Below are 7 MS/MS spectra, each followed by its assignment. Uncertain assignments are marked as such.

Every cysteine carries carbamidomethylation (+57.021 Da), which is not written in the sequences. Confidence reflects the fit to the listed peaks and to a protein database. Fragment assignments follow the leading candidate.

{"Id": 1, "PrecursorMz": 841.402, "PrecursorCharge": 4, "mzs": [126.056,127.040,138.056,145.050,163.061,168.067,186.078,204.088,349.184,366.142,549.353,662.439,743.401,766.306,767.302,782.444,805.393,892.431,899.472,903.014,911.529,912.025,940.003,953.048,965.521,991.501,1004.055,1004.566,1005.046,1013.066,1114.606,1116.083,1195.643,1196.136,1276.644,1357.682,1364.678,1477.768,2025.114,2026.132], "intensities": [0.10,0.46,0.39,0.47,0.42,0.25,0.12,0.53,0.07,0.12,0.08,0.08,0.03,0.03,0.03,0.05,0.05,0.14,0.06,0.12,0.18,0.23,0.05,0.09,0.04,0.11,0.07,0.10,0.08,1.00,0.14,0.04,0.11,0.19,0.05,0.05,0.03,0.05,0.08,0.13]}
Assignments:
mz,ion
782.444,y7
549.353,b5
662.439,b6
138.056,oxonium HexNAc fragment
168.067,oxonium HexNAc-2H2O
186.078,oxonium HexNAc-H2O
204.088,oxonium HexNAc
366.142,oxonium HexHexNAc
743.401,Y2+++
911.529,Y0++
1013.066,Y1++
1114.606,Y2++
1195.643,Y3++
1276.644,Y4++
1357.682,Y5++
2025.114,Y1
912.025,Y0++ M+1
1196.136,Y3++ M+1
2026.132,Y1 M+1
Ranking: {"KVHAILTYN(+1540.53)GTNHLIK": 0.90}
Modified residues: an N-glycan of composition HexNAc2Hex7 on N9
Molecular formula: C141H232N26O67
Monoisotopic mass: 3361.5546 Da
Cleavages seen: 3 of 15
Residues whose order the peaks leave open: K1-I5, T7-N9, G10-K16

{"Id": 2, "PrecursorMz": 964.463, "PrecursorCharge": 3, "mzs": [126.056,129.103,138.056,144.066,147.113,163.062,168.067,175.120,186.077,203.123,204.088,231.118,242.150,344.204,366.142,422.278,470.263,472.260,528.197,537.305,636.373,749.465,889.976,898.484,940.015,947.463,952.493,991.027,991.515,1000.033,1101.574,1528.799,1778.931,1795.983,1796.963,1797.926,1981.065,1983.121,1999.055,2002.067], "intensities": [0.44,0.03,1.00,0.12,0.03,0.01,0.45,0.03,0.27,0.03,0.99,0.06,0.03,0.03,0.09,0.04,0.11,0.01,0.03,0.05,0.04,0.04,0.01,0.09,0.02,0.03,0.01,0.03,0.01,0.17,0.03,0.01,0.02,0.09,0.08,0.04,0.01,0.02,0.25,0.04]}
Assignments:
mz,ion
147.113,y1
422.278,y3
537.305,y4
636.373,y5
749.465,y6
231.118,b2
344.204,b3
472.260,b4
129.103,y1-H2O
203.123,a2
138.056,oxonium HexNAc fragment
144.066,oxonium HexNAc fragment
168.067,oxonium HexNAc-2H2O
186.077,oxonium HexNAc-H2O
204.088,oxonium HexNAc
366.142,oxonium HexHexNAc
528.197,oxonium Hex2HexNAc
898.484,Y0++
1000.033,Y1++
1101.574,Y2++
1795.983,Y0
1999.055,Y1
242.150,IQ internal
Ranking: {"VMIQSTN(+1095.40)SSVLVDFKK": 0.90}
Modified residues: an N-glycan of composition HexNAc3Hex3 on N7
Molecular formula: C121H203N23O55S
Monoisotopic mass: 2890.3516 Da
Cleavages seen: 8 of 15
Residues whose order the peaks leave open: V1-M2, S5-V10, F14-K15

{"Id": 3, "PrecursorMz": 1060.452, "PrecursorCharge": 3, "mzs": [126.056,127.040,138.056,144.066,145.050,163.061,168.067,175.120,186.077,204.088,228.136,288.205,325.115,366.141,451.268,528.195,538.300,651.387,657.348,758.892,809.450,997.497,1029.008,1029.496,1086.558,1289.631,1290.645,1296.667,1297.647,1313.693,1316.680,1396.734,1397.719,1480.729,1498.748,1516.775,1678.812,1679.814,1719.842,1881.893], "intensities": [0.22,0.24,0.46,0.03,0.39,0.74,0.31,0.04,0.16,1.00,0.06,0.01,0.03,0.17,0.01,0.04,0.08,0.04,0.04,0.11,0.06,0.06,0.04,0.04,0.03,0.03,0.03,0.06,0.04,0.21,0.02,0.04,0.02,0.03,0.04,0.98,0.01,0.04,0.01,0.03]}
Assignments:
mz,ion
175.120,y1
288.205,y2
451.268,y3
538.300,y4
651.387,y5
809.450,y7
1086.558,y9
228.136,b2
138.056,oxonium HexNAc fragment
144.066,oxonium HexNAc fragment
168.067,oxonium HexNAc-2H2O
186.077,oxonium HexNAc-H2O
204.088,oxonium HexNAc
366.141,oxonium HexHexNAc
528.195,oxonium Hex2HexNAc
657.348,Y0++
758.892,Y1++
1313.693,Y0
1516.775,Y1
1719.842,Y2
1881.893,Y3
Ranking: {"INYN(+1864.63)GTISYLR as its M+1 isotope": 0.90}
Modified residues: an N-glycan of composition HexNAc2Hex9 on N4
Molecular formula: C129H208N18O73
Monoisotopic mass: 3177.3117 Da
Cleavages seen: 7 of 10
Residues whose order the peaks leave open: I1-N2, Y3-N4, G5-T6

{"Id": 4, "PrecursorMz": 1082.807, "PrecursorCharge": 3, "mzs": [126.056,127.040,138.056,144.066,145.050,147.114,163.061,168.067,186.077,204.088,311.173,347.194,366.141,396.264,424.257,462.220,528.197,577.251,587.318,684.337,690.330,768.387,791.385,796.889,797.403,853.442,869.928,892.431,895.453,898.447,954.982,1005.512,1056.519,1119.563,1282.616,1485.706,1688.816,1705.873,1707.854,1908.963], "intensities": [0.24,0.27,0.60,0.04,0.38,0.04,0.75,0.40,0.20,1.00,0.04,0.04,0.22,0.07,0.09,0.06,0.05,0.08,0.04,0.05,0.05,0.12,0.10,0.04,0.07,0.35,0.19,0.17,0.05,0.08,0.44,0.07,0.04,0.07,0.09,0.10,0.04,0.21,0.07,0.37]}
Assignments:
mz,ion
147.114,y1
347.194,y3
462.220,y4
577.251,y5
690.330,y6
791.385,y7
892.431,y8
1005.512,y9
1119.563,y10
1282.616,y11
768.387,y14++
796.889,y15++
424.257,b5
587.318,b6
684.337,b7-NH3
396.264,a5
138.056,oxonium HexNAc fragment
144.066,oxonium HexNAc fragment
168.067,oxonium HexNAc-2H2O
186.077,oxonium HexNAc-H2O
204.088,oxonium HexNAc
366.141,oxonium HexHexNAc
528.197,oxonium Hex2HexNAc
853.442,Y0++
954.982,Y1++
1056.519,Y2++
1705.873,Y0
1908.963,Y1
311.173,GPGV internal
Ranking: {"IGPGVYN(+1540.53)LTTLDDAEK": 0.90}
Modified residues: an N-glycan of composition HexNAc2Hex7 on N7
Molecular formula: C133H216N20O72
Monoisotopic mass: 3245.3855 Da
Cleavages seen: 12 of 15
Residues whose order the peaks leave open: P3-V5, A14-E15

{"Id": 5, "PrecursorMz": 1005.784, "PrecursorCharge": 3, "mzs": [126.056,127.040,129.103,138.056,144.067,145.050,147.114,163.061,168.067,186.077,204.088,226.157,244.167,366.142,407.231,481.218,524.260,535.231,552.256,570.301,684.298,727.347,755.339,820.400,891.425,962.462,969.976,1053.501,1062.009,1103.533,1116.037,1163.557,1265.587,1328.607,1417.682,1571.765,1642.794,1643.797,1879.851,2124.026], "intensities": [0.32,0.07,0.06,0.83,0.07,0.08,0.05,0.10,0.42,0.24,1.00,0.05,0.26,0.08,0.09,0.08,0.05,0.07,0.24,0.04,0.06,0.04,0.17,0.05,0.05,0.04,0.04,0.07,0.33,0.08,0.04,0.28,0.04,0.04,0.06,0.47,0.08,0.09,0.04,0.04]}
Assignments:
mz,ion
147.114,y1
244.167,y2
407.231,y3
570.301,y4
820.400,y6
891.425,y7
962.462,y8
1417.682,y12
1571.765,y14
1642.794,y15
481.218,b5
552.256,b6
524.260,b11++
1879.851,b18
129.103,y1-H2O
226.157,y2-H2O
535.231,b6-NH3
138.056,oxonium HexNAc fragment
144.067,oxonium HexNAc fragment
168.067,oxonium HexNAc-2H2O
186.077,oxonium HexNAc-H2O
204.088,oxonium HexNAc
366.142,oxonium HexHexNAc
1062.009,Y0++
1163.557,Y1++
1643.797,y15 M+1
Ranking: {"NATGHAPGPPFNAASYYYPK, glycosylated (about 892 Da of glycan, composition uncertain)": 0.90}

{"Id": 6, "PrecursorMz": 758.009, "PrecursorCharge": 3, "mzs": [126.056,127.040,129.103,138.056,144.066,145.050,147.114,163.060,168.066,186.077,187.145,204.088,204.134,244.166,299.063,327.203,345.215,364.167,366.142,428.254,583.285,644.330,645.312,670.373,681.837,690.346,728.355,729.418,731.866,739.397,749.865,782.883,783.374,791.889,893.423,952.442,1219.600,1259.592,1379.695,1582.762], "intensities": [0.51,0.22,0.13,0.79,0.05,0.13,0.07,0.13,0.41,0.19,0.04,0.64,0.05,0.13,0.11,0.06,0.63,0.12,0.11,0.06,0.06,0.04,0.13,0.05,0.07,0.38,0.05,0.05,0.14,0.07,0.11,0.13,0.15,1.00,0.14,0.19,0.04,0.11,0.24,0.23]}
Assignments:
mz,ion
147.114,y1
204.134,y2
364.167,y3
728.355,y6
952.442,y8
583.285,y10++
428.254,b4
129.103,y1-H2O
187.145,a2
138.056,oxonium HexNAc fragment
144.066,oxonium HexNAc fragment
168.066,oxonium HexNAc-2H2O
186.077,oxonium HexNAc-H2O
204.088,oxonium HexNAc
366.142,oxonium HexHexNAc
690.346,Y0++
791.889,Y1++
893.423,Y2++
1379.695,Y0
1582.762,Y1
327.203,LNV internal
Ranking: {"TLN(+892.32)VSHNHLCGK": 0.90}
Modified residues: an N-glycan of composition HexNAc2Hex3 on N3
Molecular formula: C91H150N22O43S
Monoisotopic mass: 2270.9948 Da
Cleavages seen: 6 of 11
Residues whose order the peaks leave open: T1-L2, N3-V4, S5-H6, N7-L9

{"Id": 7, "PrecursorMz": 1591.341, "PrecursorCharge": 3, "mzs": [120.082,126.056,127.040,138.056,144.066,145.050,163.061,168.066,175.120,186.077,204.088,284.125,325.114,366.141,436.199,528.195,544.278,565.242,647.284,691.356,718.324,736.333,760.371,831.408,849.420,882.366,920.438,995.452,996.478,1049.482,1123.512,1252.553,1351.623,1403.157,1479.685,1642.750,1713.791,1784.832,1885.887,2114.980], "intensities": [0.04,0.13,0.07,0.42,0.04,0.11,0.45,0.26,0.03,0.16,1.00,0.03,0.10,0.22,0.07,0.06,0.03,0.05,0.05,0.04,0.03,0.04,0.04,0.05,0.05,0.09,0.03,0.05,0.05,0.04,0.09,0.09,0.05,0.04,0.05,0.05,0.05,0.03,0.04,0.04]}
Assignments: nothing assigned
Ranking: no reliable match

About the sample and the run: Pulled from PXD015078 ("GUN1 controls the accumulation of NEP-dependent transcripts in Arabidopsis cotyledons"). Source species: Arabidopsis thaliana. Soluble proteins from ground 6 DAS seedlings in HEPES buffer, short SDS-PAGE, in-gel trypsin digestion; nanoLC on a 40 cm C18 column, 60 min gradient, Q Exactive HF DDA (top 30). Proteins were digested with trypsin.